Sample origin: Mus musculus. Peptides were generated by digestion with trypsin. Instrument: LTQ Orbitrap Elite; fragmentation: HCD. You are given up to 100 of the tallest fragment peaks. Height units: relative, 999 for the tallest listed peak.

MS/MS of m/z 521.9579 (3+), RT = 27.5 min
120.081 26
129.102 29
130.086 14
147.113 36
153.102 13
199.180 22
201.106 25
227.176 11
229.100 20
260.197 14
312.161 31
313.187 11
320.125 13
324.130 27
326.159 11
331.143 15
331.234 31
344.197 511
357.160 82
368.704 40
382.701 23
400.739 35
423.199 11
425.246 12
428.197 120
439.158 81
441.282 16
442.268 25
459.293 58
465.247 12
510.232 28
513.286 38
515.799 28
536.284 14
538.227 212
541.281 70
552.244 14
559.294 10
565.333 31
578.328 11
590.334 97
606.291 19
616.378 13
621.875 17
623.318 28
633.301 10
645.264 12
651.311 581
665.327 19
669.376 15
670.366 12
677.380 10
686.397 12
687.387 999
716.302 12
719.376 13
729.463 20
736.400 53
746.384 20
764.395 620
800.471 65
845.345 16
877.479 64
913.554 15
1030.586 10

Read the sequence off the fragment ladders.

Precursor at m/z 521.9579 and 3+, hence neutral mass 1562.852 Da.

y fragments, read from the C-terminus, starting with one water and one proton (19.018):
y1 147.113: +128.095 = K
y2 260.197: +113.084 = L/I
y3 331.234: +71.037 = A
y4 459.293: +128.059 = Q
y5 590.334: +131.041 = M
y6 687.387: +97.053 = P
y7 800.471: +113.084 = L/I
y8 913.554: +113.083 = L/I
MH+ exceeds the last y ion by 650.31, corresponding to a stretch that the mass alone does not identify

b ions: N-terminus first, starting mass one proton (1.007):
b? 324.130: +323.123 = tentatively H + W, order unknown
b? 439.158: +115.028 = D
b? 538.227: +99.069 = V
b? 651.311: +113.084 = L/I
b? 764.395: +113.084 = L/I
b? 877.479: +113.084 = L/I

Together the steps give (323.123 Da)DVLLLPMQALK, with each open stretch written as its mass. L is written for L/I.

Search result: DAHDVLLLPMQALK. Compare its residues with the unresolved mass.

323.123 Da is DAH, whose residues add up to 323.123.
Whole peptide: calculated 1562.849 Da, measured 1562.852.

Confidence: secure, 99%
Peak assignments: 687.387 (y6), 764.395 (b7), 651.311 (b6), 344.197 (y6^2), 538.227 (b5), 428.197 (internal PMQA), 590.334 (y5), 357.160 (internal PMQ), 439.158 (b4), 541.281 (internal PMQAL), 800.471 (y7), 877.479 (b8), 459.293 (y4), 736.400 (a7), 147.113 (y1), 400.739 (y7^2), 331.234 (y3), 129.102 (y1-18), 623.318 (a6), 510.232 (a5), 324.130 (b3), 442.268 (y4-17), 201.106 (internal PM-28), 382.701 (b7^2), 199.180 (internal LL-28), 229.100 (internal PM), 746.384 (b7-18), 441.282 (y4-18), 331.143 (internal MQA), 913.554 (y8), 130.086 (y1-17), 260.197 (y2), 465.247 (internal HDVL), 670.366 (y6-17), 313.187 (internal QAL), 423.199 (internal AHDV), 326.159 (b6^2), 227.176 (internal LL), 633.301 (b6-18)
Apparently also in the isolation window: GHYTEGAELVDSVLDVVRK/4 at m/z 522.53, with 616.378 (y5), 645.264 (b6), 716.302 (b7), 729.463 (y6), 845.345 (b8), 1030.586 (y9)